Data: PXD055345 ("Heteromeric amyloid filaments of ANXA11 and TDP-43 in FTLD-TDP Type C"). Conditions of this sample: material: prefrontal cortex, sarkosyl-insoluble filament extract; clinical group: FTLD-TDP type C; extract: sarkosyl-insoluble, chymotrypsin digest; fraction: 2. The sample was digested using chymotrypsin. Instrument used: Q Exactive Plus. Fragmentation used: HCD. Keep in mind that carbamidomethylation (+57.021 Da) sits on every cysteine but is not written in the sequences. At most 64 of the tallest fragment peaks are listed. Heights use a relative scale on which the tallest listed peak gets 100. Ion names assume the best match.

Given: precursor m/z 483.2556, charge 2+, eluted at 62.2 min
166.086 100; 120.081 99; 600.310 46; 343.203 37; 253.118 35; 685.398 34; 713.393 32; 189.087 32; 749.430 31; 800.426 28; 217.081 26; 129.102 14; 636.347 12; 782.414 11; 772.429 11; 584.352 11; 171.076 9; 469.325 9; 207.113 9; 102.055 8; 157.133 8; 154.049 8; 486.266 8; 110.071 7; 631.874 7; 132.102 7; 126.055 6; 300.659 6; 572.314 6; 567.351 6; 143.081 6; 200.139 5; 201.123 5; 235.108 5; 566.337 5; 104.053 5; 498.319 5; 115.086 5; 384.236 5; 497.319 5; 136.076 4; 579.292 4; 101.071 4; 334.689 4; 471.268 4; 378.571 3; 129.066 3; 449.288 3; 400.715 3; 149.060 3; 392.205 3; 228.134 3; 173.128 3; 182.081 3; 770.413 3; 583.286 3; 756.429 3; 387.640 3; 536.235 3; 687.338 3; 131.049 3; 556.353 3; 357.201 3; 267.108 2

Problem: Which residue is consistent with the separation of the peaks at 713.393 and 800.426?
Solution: It works out to 87.033, which fits serine (S) (residue mass 87.032).

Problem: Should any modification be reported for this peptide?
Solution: The answer is no.

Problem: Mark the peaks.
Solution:
y1 +F: 166.09
y2 +S: 253.12
y5 +RNI: 636.35
y6 +I: 749.43
b2 +SE: 217.08
b4 +IR: 486.27
b5 +N: 600.31
b5++: 300.66
b6 +I: 713.39
b6++: 357.20
b7 +S: 800.43
b7++: 400.72
y2-H2O: 235.11
b5-NH3: 583.29
b7-H2O: 782.41
b7-NH3++: 392.21
a2: 189.09
a5: 572.31
a6: 685.40
a7: 772.43
int IS-CO: 173.13
int NI-CO: 200.14
int IS: 201.12
int NI: 228.13
int IRN: 384.24
int RNIS: 471.27
int IRNI: 497.32
E immonium: 102.06
F immonium: 120.08

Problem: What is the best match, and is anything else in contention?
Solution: SEIRNISF, 0.99

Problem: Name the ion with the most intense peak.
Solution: Ion: y1. m/z: 166.086. Corresponds to the last residue (F), charge 1+.

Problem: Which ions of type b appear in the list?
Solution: b2, b4, b5, b6 and b7.

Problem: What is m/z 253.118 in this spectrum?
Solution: It is y2 at m/z 253.118: the last 2 residues (SF), charge 1+.

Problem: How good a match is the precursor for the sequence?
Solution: With a calculated m/z of 483.2562, the error comes to -1.2 ppm.